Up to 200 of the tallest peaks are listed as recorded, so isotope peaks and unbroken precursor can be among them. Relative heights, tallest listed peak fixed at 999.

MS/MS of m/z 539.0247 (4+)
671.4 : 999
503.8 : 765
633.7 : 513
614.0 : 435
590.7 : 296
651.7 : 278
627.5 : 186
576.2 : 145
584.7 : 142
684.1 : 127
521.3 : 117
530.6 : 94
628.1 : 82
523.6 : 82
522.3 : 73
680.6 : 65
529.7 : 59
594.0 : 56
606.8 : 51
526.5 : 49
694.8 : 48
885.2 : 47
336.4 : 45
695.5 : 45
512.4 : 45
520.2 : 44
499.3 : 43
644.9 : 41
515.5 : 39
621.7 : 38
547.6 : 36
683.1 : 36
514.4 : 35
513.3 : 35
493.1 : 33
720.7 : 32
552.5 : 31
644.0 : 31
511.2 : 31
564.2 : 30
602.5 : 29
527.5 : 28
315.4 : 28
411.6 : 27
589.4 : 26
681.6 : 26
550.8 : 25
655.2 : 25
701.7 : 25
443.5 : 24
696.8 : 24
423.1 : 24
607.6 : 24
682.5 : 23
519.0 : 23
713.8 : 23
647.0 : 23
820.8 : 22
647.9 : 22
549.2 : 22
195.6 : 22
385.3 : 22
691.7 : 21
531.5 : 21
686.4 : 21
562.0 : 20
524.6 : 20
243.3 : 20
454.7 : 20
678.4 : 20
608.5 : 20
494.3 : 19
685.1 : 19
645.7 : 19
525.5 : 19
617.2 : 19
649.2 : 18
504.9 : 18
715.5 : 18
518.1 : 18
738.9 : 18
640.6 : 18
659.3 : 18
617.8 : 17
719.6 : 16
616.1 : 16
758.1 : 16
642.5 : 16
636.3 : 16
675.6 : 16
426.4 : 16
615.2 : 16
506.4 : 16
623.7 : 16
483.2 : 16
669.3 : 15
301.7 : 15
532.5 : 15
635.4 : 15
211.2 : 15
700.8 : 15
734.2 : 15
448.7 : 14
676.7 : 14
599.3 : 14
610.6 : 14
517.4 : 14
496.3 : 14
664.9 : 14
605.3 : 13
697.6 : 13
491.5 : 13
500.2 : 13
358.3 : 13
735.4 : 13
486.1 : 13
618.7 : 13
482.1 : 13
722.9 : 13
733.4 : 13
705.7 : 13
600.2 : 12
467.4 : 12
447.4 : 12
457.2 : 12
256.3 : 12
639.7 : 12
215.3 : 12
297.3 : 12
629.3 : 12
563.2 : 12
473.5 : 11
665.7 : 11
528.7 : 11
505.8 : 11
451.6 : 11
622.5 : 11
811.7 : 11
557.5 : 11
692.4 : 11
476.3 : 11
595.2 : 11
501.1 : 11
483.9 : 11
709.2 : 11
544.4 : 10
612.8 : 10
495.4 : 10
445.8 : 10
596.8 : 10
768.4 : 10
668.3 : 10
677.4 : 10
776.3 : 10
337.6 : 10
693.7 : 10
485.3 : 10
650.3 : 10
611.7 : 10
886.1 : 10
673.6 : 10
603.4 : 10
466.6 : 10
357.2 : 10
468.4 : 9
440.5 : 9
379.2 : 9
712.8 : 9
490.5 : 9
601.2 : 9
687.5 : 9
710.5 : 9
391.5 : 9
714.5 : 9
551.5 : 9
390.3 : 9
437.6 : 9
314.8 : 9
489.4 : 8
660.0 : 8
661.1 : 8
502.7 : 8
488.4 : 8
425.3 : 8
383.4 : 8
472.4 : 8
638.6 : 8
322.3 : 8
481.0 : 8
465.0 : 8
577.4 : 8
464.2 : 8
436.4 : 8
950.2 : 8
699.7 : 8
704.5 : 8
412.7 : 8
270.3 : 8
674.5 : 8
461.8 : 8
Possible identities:
  AALEEYDEFLKELPDSKR (prob. 98%)
Chemical formula: C96H149N23O33; Calculated monoisotopic mass: 2152.0688 Da; Precursor mass error: +0.4 ppm; Cleavages seen: 5 of 17; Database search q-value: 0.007; Protein: MIEAP domain-containing protein (CGI_10019836, K1RLL7); Residues: 77-94; Taxon: Magallana gigas; Observed mass: 2152.070 Da; Order not fixed by the main ion series: Y6-L13, P14-R18
Assigned peaks:
385.3,b4
514.4,b5
584.7,y14-H2O+++ or y14-NH3+++
590.7,y14+++
602.5,y5
603.4,y5 iso1
627.5,y15-H2O+++
633.7,y15+++
671.4,y16+++

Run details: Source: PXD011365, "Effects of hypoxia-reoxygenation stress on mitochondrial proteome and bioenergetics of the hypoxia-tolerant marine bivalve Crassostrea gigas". The sample was sourced from Magallana gigas. Sample details: material: gill mitochondria; extract: phosphoprotein-enriched mitochondrial proteins. The protease here was trypsin. Expect fragment mass errors of up to 0.5 m/z.